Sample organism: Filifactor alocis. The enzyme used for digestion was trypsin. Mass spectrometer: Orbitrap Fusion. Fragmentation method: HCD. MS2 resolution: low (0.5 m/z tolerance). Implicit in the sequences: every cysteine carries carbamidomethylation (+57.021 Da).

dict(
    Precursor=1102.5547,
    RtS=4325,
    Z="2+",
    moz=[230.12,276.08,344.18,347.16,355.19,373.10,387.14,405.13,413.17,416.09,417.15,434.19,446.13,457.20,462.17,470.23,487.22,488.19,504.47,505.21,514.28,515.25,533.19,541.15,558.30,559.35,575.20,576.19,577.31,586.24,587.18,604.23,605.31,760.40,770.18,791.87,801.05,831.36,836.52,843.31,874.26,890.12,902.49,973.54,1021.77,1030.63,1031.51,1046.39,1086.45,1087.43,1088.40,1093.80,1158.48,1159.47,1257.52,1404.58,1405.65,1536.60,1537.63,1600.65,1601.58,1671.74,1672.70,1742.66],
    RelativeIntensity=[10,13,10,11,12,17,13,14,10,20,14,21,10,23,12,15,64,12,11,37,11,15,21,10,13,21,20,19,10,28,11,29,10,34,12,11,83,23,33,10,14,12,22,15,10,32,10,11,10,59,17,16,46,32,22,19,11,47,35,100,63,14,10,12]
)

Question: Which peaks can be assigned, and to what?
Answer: 405.13 is y(3) | 575.20 is y(5) | 760.40 is y(8) | 831.36 is y(9) | 902.49 is y(10) | 973.54 is y(11) | 1030.63 is y(12) | 1087.43 is y(13) | 1158.48 is y(14) | 1257.52 is y(15) | 1404.58 is y(16) | 1600.65 is y(18) | 801.05 is y(18)(2+) | 1671.74 is y(19) | 836.52 is y(19)(2+) | 1742.66 is y(20) | 462.17 is b(5) | 533.19 is b(6) | 604.23 is b(7) | 1046.39 is b(11) | 387.14 is y(3)-18 | 373.10 is b(4)-18 | 515.25 is b(6)-18 | 586.24 is b(7)-18 | 434.19 is a(5) | 505.21 is a(6) | 276.08 is y(2) or a(3) | 1093.80 is parent-18(2+) | 587.18 is b(7)-18+i | 605.31 is b(7)+i | 1031.51 is y(12)+i | 1088.40 is y(13)+i | 1159.47 is y(14)+i | 1405.65 is y(16)+i | 1601.58 is y(18)+i | 1672.70 is y(19)+i

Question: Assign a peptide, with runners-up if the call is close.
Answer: FGVSAAAPVM(ox)VAGGAAAGGAAVEEK (0.99)

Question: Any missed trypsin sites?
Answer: It has none.

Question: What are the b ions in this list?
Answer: b5, b6, b7 and b11.

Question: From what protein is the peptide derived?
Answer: Large ribosomal subunit protein bL12 (rplL, D6GQ77), residues 29 to 53.